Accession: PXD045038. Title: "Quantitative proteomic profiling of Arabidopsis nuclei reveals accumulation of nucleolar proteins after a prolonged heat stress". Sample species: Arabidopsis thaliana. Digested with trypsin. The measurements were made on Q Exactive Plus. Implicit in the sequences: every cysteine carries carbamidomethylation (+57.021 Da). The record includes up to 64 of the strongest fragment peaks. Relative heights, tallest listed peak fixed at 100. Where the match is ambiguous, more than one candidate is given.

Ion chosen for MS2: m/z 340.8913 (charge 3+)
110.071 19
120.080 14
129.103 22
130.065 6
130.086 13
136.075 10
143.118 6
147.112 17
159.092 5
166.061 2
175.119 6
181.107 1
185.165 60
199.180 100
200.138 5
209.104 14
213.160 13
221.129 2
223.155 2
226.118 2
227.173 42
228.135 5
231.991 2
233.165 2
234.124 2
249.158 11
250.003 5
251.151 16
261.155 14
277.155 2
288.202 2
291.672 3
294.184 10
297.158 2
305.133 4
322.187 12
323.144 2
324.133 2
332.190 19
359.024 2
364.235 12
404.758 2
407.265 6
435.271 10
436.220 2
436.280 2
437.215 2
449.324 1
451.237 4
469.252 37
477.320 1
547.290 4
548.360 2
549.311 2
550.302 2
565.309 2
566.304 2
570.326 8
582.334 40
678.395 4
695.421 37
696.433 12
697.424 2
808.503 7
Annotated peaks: 110.071 -> immonium H; 129.103 -> y1-H2O; 130.086 -> y1-NH3; 147.112 -> y1; 181.107 -> int(HA-CO); 185.165 -> a2; 199.180 -> int(LL-CO); 209.104 -> int(HA); 213.160 -> b2; 223.155 -> int(LH-CO); 227.173 -> int(LL); 251.151 -> int(LH); 261.155 -> y2; 291.672 -> y5++; 322.187 -> int(LHA); 323.144 -> int(HAN); 332.190 -> y3; 364.235 -> int(LLH); 404.758 -> y7++; 435.271 -> int(LLHA); 469.252 -> y4; 477.320 -> int(LLLH); 565.309 -> y5-NH3; 582.334 -> y5; 678.395 -> y6-NH3; 695.421 -> y6; 808.503 -> y7
Best hit: VLLLLHANK (high, 99%)
Error: +2.9 ppm; Share of listed intensity explained: 77%; Cleavages seen: 7 of 8; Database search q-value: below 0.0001; Observed mass: 1019.652 Da; Order not fixed by the main ion series: V1-L2